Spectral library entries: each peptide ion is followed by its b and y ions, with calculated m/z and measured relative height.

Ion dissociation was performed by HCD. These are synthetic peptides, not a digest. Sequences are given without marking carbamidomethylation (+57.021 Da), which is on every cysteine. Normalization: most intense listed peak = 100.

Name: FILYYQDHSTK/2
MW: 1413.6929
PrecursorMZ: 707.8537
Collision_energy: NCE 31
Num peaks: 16
147.113 7 y1
248.160 3 y2
261.160 100 b2
335.193 11 y3
374.244 25 b3
439.704 6 y7²⁺
472.251 32 y4
521.235 10 y8²⁺
537.307 2 b4
577.777 36 y9²⁺
587.278 23 y5
634.320 2 y10²⁺
715.337 22 y6
878.400 76 y7
1041.464 86 y8
1154.548 93 y9

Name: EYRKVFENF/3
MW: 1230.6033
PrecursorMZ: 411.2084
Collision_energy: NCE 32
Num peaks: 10
166.086 100 y1
338.692 4 b5²⁺
412.227 6 b6²⁺
449.214 18 b3
476.748 11 b7²⁺
533.769 11 b8²⁺
577.309 21 b4
676.378 18 b5
823.446 8 b6
952.489 7 b7

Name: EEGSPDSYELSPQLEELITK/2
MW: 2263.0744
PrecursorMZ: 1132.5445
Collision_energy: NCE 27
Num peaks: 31
147.113 3 y1
248.160 16 y2
259.092 3 b2
316.114 3 b3
361.245 10 y3
403.146 7 b4
474.329 7 y4
500.199 1 b5
603.371 8 y5
615.226 4 b6
702.258 4 b7
732.414 10 y6
845.498 6 y7
865.321 9 b8
931.475 72 y16²⁺
973.556 3 y8
974.991 5 y17²⁺
1003.502 5 y18²⁺
1068.023 1 y19²⁺
1070.609 100 y9
1107.448 12 b10
1157.641 78 y10
1194.480 12 b11
1270.725 38 y11
1399.768 36 y12
1419.591 1 b13
1532.675 1 b14
1562.831 16 y13
1649.863 10 y14
1764.890 3 y15
1861.943 13 y16

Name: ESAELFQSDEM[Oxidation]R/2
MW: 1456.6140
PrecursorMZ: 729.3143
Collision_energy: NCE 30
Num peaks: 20
175.119 4 y1
217.082 6 b2
288.119 17 b3
322.154 8 y2
391.161 2 y6²⁺
417.162 22 b4
451.197 9 y3
464.695 4 y7²⁺
530.246 11 b5
566.224 12 y4
585.758 1 y9²⁺
621.277 1 y10²⁺
653.256 52 y5
677.314 4 b6
781.315 62 y6
805.373 1 b7
928.383 100 y7
1041.467 35 y8
1170.510 12 y9
1241.547 5 y10

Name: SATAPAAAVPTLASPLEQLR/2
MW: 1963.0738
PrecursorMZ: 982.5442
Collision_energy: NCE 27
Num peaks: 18
175.119 2 y1
331.161 5 b4
499.251 4 b6
570.288 5 b7
612.851 1 y11²⁺
641.325 9 b8
740.394 18 b9
755.441 4 y6
817.467 12 y16²⁺
842.473 6 y7
913.510 5 y8
1127.642 1 y10
1224.695 100 y11
1323.763 14 y12
1394.800 11 y13
1465.837 4 y14
1536.874 1 y15
1633.927 10 y16

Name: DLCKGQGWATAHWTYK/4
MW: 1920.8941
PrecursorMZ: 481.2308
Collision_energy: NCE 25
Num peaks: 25
147.113 6 y1
229.118 10 b2
310.176 1 y2
367.685 4 y5²⁺
388.526 1 y9³⁺
389.149 1 b3
403.203 4 y6²⁺
411.224 1 y3
450.219 1 y11³⁺
453.727 8 y7²⁺
489.246 20 y8²⁺
511.925 10 y13³⁺
559.258 13 b10²⁺
565.268 100 y14³⁺
574.265 1 b5
582.285 5 y9²⁺
597.303 7 y4
602.963 1 y15³⁺
610.796 12 y10²⁺
703.336 10 y12²⁺
734.362 7 y5
767.383 1 y13²⁺
805.399 5 y6
906.447 7 y7
977.484 7 y8

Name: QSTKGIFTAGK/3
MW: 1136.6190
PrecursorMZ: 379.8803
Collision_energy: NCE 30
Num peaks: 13
147.113 69 y1
188.613 2 y4²⁺
204.134 92 y2
262.147 7 y5²⁺
275.171 92 y3
376.219 100 y4
411.248 8 y8²⁺
502.262 12 b5
523.287 69 y5
615.346 4 b6
636.372 3 y6
693.393 25 y7
821.488 4 y8

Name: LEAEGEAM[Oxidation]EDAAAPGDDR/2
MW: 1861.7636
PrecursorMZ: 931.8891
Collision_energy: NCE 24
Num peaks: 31
175.119 1 y1
243.134 3 b2
290.146 5 y2
314.171 2 b3
405.173 1 y3
443.214 4 b4
462.194 2 y4
500.235 1 b5
559.247 100 y5
629.278 6 b6
630.284 29 y6
700.315 4 b7
701.321 10 y7
710.786 1 y14²⁺
772.358 5 y8
775.307 4 y15²⁺
810.826 13 y16²⁺
847.350 4 b8
875.347 1 y17²⁺
887.385 5 y9
976.393 3 b9
1016.428 6 y10
1091.420 4 b10
1162.457 5 b11
1163.463 9 y11
1233.494 14 b12
1234.500 13 y12
1304.531 31 b13
1363.543 1 y13
1401.584 1 b14
1420.564 4 y14

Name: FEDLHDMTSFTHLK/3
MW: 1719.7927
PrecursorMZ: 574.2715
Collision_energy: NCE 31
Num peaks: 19
147.113 51 y1
260.197 38 y2
277.118 36 b2
366.706 5 y6²⁺
379.161 27 b6²⁺
392.145 15 b3
397.256 22 y3
498.303 35 y4
608.793 86 y10²⁺
645.372 31 y5
665.335 34 y11²⁺
722.848 95 y12²⁺
732.404 55 y6
757.315 25 b6
787.369 100 y13²⁺
833.452 50 y7
888.356 9 b7
964.492 31 y8
1079.519 56 y9

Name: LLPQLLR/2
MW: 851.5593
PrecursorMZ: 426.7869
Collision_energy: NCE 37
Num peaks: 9
175.119 29 y1
227.175 8 b2
288.203 7 y2
313.703 27 y5²⁺
401.287 36 y3
452.287 4 b4
529.346 58 y4
626.398 100 y5
739.482 1 y6

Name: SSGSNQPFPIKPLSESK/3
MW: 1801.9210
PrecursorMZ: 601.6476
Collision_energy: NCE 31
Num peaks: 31
147.113 8 y1
175.071 53 b2
232.093 8 b3
234.145 38 y2
319.125 6 b4
330.682 8 y6²⁺
363.187 3 y3
394.729 8 y7²⁺
433.168 6 b5
450.219 13 y4
451.271 2 y8²⁺
499.798 88 y9²⁺
561.226 9 b6
563.304 4 y5
573.332 20 y10²⁺
621.858 81 y11²⁺
658.279 2 b7
660.356 100 y6
685.888 6 y12²⁺
742.909 20 y13²⁺
786.425 26 y14²⁺
788.451 28 y7
805.348 2 b8
814.936 91 y15²⁺
858.452 14 y16²⁺
901.535 8 y8
998.588 92 y9
1015.484 1 b10
1145.656 10 y10
1242.709 52 y11
1353.716 2 b13

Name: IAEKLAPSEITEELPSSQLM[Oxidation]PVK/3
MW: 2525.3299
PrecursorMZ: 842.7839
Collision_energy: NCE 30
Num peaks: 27
147.113 13 y1
185.128 9 b2
246.181 5 y2
343.234 29 y3
442.266 5 b4
470.261 18 b9²⁺
490.269 10 y4
501.768 42 y9²⁺
526.803 7 b10²⁺
555.350 9 b5
558.310 8 y10²⁺
577.327 16 b11²⁺
626.387 38 b6
641.848 7 b12²⁺
706.369 8 b13²⁺
810.472 7 b8
818.444 11 y7
905.476 12 y8
939.515 49 b9
986.501 7 y18²⁺
1002.529 100 y9
1052.599 18 b10
1115.613 12 y10
1141.085 13 b21²⁺
1244.656 7 y11
1282.689 7 b12
1411.731 10 b13

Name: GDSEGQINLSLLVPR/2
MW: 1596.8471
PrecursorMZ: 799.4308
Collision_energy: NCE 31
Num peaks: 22
173.056 4 b2
175.119 7 y1
260.088 8 b3
272.172 84 y2
371.240 31 y3
389.130 5 b4
446.152 3 b5
484.324 17 y4
574.210 8 b6
597.408 14 y5
684.440 51 y6
687.294 7 b7
797.524 27 y7
801.337 2 b8
911.567 100 y8
914.421 4 b9
1001.453 1 b10
1024.651 66 y9
1114.537 1 b11
1152.710 13 y10
1209.731 32 y11
1338.774 1 y12

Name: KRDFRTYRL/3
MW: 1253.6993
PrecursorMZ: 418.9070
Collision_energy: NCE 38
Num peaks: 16
132.102 10 y1
200.619 2 b3²⁺
274.153 1 b4²⁺
285.203 23 b2
288.203 5 y2
352.204 5 b5²⁺
354.711 2 y5²⁺
400.230 95 b3
402.727 1 b6²⁺
428.245 100 y6²⁺
451.266 20 y3
484.259 8 b7²⁺
485.759 6 y7²⁺
547.299 8 b4
552.314 36 y4
708.415 2 y5